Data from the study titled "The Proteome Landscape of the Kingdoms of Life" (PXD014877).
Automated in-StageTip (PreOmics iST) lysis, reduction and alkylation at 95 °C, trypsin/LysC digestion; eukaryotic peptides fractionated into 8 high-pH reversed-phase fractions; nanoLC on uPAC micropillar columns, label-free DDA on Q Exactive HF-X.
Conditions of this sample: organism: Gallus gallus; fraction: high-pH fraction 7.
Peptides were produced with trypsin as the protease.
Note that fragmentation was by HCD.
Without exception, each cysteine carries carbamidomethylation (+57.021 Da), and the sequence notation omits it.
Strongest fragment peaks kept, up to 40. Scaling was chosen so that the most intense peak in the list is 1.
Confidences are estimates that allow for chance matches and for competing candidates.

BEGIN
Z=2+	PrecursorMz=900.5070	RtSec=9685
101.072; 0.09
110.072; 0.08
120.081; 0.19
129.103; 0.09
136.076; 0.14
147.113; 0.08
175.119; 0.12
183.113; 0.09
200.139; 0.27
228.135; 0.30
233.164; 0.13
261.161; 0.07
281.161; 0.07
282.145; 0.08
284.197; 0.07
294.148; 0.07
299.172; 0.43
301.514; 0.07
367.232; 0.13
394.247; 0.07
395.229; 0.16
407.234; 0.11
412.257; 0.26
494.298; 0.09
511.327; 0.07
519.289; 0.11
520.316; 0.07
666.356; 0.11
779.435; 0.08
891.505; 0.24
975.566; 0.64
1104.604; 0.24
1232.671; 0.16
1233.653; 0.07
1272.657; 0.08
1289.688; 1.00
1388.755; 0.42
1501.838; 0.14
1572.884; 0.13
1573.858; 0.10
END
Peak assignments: a1 101.072, immonium F 120.081, y1 175.119, a2 200.139, b2 228.135, internal LF-CO 233.164, internal LF 261.161, b3-H2O 281.161, b3-NH3 282.145, internal VAL 284.197, b3 299.172, b4-H2O 394.247, b4-NH3 395.229, b4 412.257, b5-NH3 494.298, b5 511.327, y5 519.289, y6 666.356, y7 779.435, precursor-H2O^2 891.505, y9 975.566, y10 1104.604, y11 1232.671, y12-NH3 1272.657, y12 1289.688, y13 1388.755, y14 1501.838, y15 1572.884
Best candidate: QVALVGQEPVLFSGSIR
Confidence: 0.99
Alternative assignments: -
Modified residues: none; Elemental formula: C81H134N22O24; Monoisotopic mass: 1798.9941 Da; Explained intensity: 84%; Bond coverage: 11 of 16; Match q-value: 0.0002; Order taken from the database: Q1-V2, P9-V10, S13-I16